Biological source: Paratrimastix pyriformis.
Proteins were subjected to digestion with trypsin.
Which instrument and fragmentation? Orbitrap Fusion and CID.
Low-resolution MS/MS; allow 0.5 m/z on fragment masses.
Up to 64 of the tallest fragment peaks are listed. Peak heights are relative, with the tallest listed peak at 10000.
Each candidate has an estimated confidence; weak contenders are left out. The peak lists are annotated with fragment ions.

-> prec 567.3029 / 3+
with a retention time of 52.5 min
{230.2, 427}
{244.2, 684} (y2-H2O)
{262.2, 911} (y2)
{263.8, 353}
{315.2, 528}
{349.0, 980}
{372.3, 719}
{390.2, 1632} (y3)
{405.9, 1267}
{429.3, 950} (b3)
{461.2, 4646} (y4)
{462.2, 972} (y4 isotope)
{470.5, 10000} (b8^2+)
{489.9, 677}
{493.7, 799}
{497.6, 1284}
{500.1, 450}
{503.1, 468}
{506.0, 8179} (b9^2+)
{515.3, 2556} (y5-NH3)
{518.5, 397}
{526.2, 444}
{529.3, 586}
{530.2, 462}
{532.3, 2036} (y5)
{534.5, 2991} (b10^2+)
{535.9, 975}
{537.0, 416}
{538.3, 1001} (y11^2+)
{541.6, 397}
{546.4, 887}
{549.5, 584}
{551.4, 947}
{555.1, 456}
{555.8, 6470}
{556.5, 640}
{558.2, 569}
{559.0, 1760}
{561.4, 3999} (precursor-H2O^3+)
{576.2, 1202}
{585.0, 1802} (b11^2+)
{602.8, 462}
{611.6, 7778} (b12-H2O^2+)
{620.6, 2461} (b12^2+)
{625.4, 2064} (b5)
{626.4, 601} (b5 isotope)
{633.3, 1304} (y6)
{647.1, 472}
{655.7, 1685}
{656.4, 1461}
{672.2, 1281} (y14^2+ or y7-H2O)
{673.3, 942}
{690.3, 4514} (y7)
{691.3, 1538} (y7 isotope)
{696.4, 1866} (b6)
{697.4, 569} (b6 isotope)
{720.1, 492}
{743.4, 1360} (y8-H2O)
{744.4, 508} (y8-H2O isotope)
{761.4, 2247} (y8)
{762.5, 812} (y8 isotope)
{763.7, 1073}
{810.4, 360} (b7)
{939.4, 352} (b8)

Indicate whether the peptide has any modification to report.
Yes: a TMT 6/10/11-plex tag on the N-terminus.

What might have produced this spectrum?
[+229.1629]-AGAPVANEAGTAAQSR
Est. probability: 99%

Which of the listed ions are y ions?
y2, y3, y4, y5, y6, y7, y8 and y11.

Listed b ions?
b3, b5, b6, b7, b8, b9, b10, b11 and b12.

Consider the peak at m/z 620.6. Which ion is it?
The ion at m/z 620.6 is b12^2+, corresponding to the first 12 residues (AGAPVANEAGTA), charge 2+.

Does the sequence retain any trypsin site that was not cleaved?
There are none.